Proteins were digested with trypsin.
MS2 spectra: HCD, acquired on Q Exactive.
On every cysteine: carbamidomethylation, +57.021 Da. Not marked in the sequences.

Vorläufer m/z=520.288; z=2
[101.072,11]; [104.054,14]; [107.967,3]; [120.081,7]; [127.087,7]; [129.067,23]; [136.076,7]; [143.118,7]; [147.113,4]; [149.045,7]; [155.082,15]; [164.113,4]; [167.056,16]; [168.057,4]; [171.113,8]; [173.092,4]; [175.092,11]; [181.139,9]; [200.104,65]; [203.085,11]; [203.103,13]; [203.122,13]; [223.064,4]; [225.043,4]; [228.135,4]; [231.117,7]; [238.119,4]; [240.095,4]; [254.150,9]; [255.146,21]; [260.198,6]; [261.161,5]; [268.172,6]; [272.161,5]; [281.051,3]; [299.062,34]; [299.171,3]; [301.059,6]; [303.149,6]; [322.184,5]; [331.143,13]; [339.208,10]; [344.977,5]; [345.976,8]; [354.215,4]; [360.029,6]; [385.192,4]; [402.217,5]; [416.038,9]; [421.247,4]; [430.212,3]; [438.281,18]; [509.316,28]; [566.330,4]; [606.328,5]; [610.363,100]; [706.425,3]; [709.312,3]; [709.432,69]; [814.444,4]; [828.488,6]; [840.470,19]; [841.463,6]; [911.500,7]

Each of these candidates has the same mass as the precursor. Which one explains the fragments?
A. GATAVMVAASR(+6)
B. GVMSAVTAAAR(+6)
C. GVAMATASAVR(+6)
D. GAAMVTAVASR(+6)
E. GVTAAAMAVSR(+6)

D

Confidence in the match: 0.99
Assigned peaks: y1 +R(+6) at 181.139 | y2 +S at 268.172 | y3 +A at 339.208 | y4 +V at 438.281 | y5 +A at 509.316 | y6 +T at 610.363 | y7 +V at 709.432 | y8 +M at 840.470 | y9 +A at 911.500 | b2 +GA at 129.067 | b3 +A at 200.104 | b4 +M at 331.143 | b5 +V at 430.212 | y1-NH3 at 164.113 | y3-NH3 at 322.184 | y4-NH3 at 421.247 | a2 at 101.072 | a4 at 303.149 | a5 at 402.217 | AV-CO internal at 143.118 | TA-H2O internal at 155.082 | AV internal at 171.113 | TA internal at 173.092 | AM-CO internal at 175.092 | AM internal at 203.085 | MV-CO internal at 203.122 | MV internal at 231.117 | VTA-H2O internal at 254.150 | VTA internal at 272.161 | immonium M at 104.054